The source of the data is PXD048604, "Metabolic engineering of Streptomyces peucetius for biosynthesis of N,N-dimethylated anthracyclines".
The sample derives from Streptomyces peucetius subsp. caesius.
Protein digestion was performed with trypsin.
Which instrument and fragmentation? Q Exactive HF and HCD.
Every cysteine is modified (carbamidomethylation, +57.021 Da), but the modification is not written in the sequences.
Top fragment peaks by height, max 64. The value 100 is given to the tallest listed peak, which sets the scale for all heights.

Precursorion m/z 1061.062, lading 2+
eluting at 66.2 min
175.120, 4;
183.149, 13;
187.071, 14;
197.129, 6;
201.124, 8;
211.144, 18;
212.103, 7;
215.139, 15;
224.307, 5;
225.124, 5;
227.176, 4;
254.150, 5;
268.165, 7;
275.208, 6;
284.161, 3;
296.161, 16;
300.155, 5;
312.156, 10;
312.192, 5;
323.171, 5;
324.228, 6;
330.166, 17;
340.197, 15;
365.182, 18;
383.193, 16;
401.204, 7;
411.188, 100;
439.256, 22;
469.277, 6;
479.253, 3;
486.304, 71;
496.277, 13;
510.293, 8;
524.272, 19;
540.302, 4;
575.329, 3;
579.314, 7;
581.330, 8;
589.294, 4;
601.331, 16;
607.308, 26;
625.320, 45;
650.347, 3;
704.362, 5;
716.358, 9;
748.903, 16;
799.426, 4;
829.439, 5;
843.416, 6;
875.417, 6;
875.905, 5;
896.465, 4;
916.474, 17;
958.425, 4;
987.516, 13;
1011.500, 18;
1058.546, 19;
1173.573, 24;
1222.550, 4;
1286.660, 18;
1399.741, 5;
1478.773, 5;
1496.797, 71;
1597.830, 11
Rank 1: [Gln->pyro-Glu]-QLADLTPLLDAASIDDPNKK
Match confidence: 0.99
Chemical formula: C93H153N23O33
Bond coverage: 16 of 19
Precursor neutral mass: 2120.109 Da
Fragment ions: 275.208 is y2 +KK; 486.304 is y4 +PN; 601.331 is y5 +D; 716.358 is y6 +D; 829.439 is y7 +I; 916.474 is y8 +S; 987.516 is y9 +A; 1058.546 is y10 +A; 1173.573 is y11 +D; 1286.660 is y12 +L; 1399.741 is y13 +L; 1496.797 is y14 +P; 748.903 is y14(2+); 1597.830 is y15 +T; 799.426 is y15(2+); 225.124 is b2 +[Gln->pyro-Glu]-QL; 296.161 is b3 +A; 411.188 is b4 +D; 524.272 is b5 +L; 625.320 is b6 +T; 469.277 is y4-NH3; 1478.773 is y14-H2O; 607.308 is b6-H2O; 704.362 is b7-H2O; 197.129 is a2; 268.165 is a3; 383.193 is a4; 496.277 is a5; 183.149 is internal PL-CO; 187.071 is internal AD; 201.124 is internal SI; 211.144 is internal PL; 212.103 is internal PN; 215.139 is internal LT; 227.176 is internal LL; 300.155 is internal LAD; 312.156 is internal DLT-H2O; 312.192 is internal LTP; 324.228 is internal PLL; 330.166 is internal DLT; 340.197 is internal PNK; 401.204 is internal ADLT; 439.256 is internal PLLD; 510.293 is internal PLLDA; 581.330 is internal PLLDAA